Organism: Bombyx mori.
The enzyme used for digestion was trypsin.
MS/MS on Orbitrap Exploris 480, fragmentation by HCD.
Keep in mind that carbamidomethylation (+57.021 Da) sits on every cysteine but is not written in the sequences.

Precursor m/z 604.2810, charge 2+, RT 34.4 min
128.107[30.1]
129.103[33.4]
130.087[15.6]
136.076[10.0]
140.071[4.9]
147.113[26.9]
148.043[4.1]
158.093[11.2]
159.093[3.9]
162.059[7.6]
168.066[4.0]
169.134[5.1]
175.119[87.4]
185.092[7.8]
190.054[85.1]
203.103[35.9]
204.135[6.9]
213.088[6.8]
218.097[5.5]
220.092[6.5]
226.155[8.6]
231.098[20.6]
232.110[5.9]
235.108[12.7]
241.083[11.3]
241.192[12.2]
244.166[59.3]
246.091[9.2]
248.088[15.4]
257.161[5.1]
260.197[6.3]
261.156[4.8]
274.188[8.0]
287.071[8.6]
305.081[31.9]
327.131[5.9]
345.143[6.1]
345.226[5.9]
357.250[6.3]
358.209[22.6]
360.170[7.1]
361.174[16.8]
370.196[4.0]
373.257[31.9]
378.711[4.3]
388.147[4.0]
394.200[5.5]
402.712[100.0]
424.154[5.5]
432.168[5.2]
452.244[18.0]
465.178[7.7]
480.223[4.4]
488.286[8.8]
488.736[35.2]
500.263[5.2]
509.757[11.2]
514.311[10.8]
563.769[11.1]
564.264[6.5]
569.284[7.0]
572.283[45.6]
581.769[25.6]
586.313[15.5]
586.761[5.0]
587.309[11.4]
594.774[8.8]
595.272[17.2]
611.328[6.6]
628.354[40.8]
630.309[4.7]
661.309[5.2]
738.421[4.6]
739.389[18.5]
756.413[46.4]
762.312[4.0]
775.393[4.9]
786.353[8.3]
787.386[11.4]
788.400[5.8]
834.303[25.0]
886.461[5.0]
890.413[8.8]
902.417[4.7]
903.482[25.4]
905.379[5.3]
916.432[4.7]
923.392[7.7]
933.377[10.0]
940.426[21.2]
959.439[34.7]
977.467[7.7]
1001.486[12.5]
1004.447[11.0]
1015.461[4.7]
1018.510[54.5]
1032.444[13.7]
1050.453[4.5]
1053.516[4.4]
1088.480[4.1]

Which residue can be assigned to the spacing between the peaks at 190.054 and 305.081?
The gap amounts to 115.027; the matching residue is aspartate (D) at residue mass 115.027.

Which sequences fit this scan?
[Acetyl]-M[Oxidation]DFQNRPGGK (0.99)

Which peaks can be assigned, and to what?
m/z 147.11: y1+
m/z 204.14: y2+
m/z 261.16: y3+
m/z 358.21: y4+
m/z 514.31: y5+
m/z 628.35: y6+
m/z 756.41: y7+
m/z 378.71: y7++
m/z 903.48: y8+
m/z 452.24: y8++
m/z 1018.51: y9+
m/z 509.76: y9++
m/z 190.05: b1+
m/z 305.08: b2+
m/z 129.10: y1-H2O+
m/z 130.09: y1-NH3+
m/z 611.33: y6-NH3+
m/z 739.39: y7-NH3+
m/z 370.20: y7-NH3++
m/z 886.46: y8-NH3+
m/z 1001.49: y9-NH3+
m/z 241.08: b2-CH4SO+
m/z 287.07: b2-H2O+
m/z 786.35: b6-CH4SO+
m/z 940.43: b8-CH4SO+
m/z 162.06: a1+
m/z 424.15: a3+
m/z 572.28: precursor-CH4SO++
m/z 595.27: precursor-H2O++

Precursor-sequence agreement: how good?
Using the theoretical m/z of 604.2799, one obtains an error of +1.9 ppm.

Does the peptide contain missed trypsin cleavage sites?
No site was missed.